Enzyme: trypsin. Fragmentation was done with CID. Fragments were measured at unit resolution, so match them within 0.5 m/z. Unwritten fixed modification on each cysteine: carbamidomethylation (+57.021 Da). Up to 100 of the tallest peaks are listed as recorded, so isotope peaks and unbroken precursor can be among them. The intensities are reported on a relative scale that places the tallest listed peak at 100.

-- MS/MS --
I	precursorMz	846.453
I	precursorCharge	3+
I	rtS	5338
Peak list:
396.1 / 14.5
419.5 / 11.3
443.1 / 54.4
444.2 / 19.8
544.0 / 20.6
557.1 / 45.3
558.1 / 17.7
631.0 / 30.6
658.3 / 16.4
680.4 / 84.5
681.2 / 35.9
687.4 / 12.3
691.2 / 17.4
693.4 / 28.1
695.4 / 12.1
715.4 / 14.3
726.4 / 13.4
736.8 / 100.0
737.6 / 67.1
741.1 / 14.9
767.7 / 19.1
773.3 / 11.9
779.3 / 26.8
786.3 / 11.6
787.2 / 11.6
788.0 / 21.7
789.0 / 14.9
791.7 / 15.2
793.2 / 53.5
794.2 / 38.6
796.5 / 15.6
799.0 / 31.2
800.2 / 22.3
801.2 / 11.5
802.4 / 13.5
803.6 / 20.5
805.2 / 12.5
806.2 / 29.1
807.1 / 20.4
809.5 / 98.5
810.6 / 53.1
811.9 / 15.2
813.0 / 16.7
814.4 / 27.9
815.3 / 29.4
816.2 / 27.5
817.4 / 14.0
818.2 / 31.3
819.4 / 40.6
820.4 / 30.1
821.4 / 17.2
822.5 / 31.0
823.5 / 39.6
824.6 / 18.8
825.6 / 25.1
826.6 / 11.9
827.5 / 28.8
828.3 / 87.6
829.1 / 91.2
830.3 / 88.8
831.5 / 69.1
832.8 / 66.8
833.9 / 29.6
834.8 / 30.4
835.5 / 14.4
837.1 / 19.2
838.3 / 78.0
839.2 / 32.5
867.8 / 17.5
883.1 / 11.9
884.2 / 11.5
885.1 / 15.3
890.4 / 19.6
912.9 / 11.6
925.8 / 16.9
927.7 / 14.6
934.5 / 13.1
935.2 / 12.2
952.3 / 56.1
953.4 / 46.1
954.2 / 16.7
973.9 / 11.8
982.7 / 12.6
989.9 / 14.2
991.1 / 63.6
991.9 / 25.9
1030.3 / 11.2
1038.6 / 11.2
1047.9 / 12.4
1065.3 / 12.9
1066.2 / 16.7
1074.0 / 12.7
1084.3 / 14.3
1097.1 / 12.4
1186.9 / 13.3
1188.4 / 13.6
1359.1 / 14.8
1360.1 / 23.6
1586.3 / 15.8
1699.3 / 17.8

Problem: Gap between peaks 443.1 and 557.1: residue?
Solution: gap=114.0; residue=asparagine (N); residue mass=114.0

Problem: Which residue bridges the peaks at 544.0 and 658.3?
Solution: Gap of 114.3 observed, consistent with residue mass 114.0 for asparagine (N).

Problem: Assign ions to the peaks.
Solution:
  443.1 y4+
  557.1 y5+ +N
  741.1 y7+ +AI
  838.3 y8+ +P
  952.3 y9+ +N
  1065.3 y10+ +L
  819.4 y15++
  544.0 b5+
  658.3 b6+ +N
  787.2 b7+ +E
  631.0 b11++
  680.4 b12++ +V
  736.8 b13++ +L
  793.2 b14++ +L
  991.1 b18++
  1047.9 b19++ +N
  444.2 y4+ M+1
  558.1 y5+ M+1
  839.2 y8+ M+1

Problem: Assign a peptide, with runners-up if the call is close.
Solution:
#1 ALMDINENPVYVLLNPAINPAQK - 0.99

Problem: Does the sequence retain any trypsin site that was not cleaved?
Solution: There are none.